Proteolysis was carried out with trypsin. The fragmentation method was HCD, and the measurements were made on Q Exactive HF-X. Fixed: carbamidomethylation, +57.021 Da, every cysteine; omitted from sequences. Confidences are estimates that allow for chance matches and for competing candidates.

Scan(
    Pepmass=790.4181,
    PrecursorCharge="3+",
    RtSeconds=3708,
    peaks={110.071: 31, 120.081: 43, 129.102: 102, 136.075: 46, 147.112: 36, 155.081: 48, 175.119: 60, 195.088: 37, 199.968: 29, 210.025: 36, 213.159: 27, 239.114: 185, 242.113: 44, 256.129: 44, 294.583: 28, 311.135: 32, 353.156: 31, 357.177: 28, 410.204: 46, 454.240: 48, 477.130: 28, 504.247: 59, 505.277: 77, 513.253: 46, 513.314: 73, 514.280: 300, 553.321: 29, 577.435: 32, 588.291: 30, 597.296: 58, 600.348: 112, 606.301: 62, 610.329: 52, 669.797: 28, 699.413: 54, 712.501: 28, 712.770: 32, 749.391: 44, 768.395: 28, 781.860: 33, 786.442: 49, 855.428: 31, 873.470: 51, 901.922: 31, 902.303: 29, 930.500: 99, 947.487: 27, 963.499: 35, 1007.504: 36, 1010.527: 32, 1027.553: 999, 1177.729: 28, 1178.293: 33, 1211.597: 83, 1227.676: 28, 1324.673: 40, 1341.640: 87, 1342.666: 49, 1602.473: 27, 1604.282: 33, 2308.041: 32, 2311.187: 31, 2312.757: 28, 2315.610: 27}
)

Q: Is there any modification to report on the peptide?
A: Yes, specifically a diglycine remnant of ubiquitin on K3.

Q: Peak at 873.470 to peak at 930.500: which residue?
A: Gap 57.030: glycine (G), residue mass 57.021.

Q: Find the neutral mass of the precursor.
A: 2368.232 Da [(m/z − 1.00728) × 3].

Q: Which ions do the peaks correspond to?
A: 155.081 = internal-PG | 175.119 = y1 | 242.113 = internal-PGS | 454.240 = b3 | 505.277 = y10-H2O(2+) | 513.253 = b10-H2O(2+) | 513.314 = y4 | 514.280 = y10(2+) | 600.348 = y5 | 606.301 = b12-H2O(2+) | 610.329 = b5 | 699.413 = y6 | 749.391 = y15-NH3(2+) | 768.395 = b7 | 786.442 = y7 | 855.428 = b8 | 873.470 = y8 | 930.500 = y9 | 1010.527 = y10-NH3 | 1027.553 = y10 | 1211.597 = b12-H2O | 1227.676 = y12 | 1324.673 = b13-H2O

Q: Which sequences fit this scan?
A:
- NPK(+114.04)GVSASTSVSIPGSSVSPQIR 0.99

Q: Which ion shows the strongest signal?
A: m/z 1027.553, ion y10, the last 10 residues (PGSSVSPQIR), charge 1+.

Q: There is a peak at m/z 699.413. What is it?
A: The signal at m/z 699.413 corresponds to y6, namely the last 6 residues (VSPQIR), charge 1+.

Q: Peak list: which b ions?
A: b3, b5, b7 and b8.